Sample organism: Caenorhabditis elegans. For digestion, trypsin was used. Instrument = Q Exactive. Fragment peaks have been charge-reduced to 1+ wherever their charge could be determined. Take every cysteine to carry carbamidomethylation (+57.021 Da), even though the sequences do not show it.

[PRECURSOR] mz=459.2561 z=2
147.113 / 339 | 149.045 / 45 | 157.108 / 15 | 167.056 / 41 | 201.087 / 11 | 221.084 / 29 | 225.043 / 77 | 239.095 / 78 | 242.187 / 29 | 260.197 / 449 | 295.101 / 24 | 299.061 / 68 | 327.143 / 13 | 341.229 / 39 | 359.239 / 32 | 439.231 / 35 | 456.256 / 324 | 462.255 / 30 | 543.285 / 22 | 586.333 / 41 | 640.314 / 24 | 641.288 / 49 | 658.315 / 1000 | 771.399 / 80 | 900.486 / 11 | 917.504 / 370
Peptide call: RLAN(deam)SDIK, confident, 99%
Mods: deamidation on N4
Elemental formula: C38H68N12O14
Monoisotopic mass: 916.4978 Da
Protein: Serine/threonine-protein phosphatase Pgam5, mitochondrial (pgam-5, Q09422)
Neutral mass: 916.498 Da
Residues the ladder does not order: R1-A3
Assigned peaks:
147.113 → y1
260.197 → y2
462.255 → y4
341.229 → b3
456.256 → b4
543.285 → b5
658.315 → b6
771.399 → b7
242.187 → y2-H2O
439.231 → b4-NH3
641.288 → b6-NH3
917.504 → parent